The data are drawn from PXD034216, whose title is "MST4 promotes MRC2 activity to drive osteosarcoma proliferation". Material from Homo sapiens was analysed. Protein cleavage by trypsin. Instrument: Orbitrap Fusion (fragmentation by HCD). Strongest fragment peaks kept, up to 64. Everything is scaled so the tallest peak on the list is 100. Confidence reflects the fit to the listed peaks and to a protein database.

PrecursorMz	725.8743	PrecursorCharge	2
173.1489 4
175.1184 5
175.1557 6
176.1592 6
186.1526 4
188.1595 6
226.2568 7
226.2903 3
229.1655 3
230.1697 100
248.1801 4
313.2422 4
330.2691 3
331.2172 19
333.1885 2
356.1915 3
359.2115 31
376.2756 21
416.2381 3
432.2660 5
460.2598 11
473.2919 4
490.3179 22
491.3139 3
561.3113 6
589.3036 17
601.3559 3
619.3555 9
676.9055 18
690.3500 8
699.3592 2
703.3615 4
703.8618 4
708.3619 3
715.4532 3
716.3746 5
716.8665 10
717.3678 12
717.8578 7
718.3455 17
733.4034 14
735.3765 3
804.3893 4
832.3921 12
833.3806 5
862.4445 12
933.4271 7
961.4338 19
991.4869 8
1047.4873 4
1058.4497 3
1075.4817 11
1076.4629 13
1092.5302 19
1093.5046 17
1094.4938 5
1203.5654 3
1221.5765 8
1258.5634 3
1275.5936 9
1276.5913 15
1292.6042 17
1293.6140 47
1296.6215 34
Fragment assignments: whole tag = 230.1697, b1 = 359.2115, y2 = 490.3179, y1 = 376.2756, a1 = 331.2172, y7 = 1092.5302, b6 = 961.4338, b4 = 718.3455, b3 = 589.3036, y4 = 733.4034, b5 = 832.3921, parent-NH3++ = 717.3678, y5 = 862.4445, b2 = 460.2598, b7 = 1075.4817, parent-H2O++ = 716.8665, y3 = 619.3555, a4 = 690.3500, y6 = 991.4869, a3 = 561.3113, a2 = 432.2660, y4-NH3 = 716.3746, a5 = 804.3893, y2-NH3 = 473.2919, y3-H2O = 601.3559, b7-NH3 = 1058.4497
Peptide matches: {"[TMT6plex]-ETEENENK[TMT6plex]": "99%"}
Calculated monoisotopic mass: 1449.7353 Da; Backbone bonds with an ion: 7 of 7; From protein: RB1-inducible coiled-coil protein 1 (RB1CC1, Q8TDY2); Protein positions: 884-891